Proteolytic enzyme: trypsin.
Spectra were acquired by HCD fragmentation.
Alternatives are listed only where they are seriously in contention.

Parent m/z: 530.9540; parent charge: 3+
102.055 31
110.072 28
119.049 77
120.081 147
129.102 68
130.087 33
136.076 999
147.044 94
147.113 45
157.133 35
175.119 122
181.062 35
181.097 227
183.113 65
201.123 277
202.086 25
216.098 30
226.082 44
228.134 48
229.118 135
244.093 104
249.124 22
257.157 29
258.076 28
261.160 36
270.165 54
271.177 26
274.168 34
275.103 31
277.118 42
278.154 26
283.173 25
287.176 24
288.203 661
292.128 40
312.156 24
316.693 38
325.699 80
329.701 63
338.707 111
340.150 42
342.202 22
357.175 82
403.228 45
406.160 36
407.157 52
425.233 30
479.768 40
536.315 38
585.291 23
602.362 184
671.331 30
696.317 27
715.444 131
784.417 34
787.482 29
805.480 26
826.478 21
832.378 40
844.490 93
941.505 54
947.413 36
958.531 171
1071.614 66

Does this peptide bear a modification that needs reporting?
No modifications to list.

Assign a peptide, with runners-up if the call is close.
1. YQDILNEIAKDIR, 99%

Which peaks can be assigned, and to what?
102.06 (immonium E); 136.08 (immonium Y); 175.12 (y1); 201.12 (internal DI-CO); 216.10 (internal QD-CO); 228.13 (internal LN); 229.12 (internal DI); 244.09 (internal QD); 257.16 (y4-H2O²⁺); 271.18 (y2-NH3); 275.10 (b2-NH3); 288.20 (y2); 292.13 (b2); 342.20 (internal DIL); 357.18 (internal QDI); 403.23 (y3); 407.16 (b3); 479.77 (y8²⁺); 536.32 (y9²⁺); 602.36 (y5); 715.44 (y6); 826.48 (y7-H2O); 844.49 (y7); 941.51 (y8-NH3); 958.53 (y8); 1071.61 (y9)

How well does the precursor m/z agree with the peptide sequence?
Error in ppm: -0.7 (calculated m/z 530.9544).

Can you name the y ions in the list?
y1, y2, y3, y5, y6, y7, y8 and y9.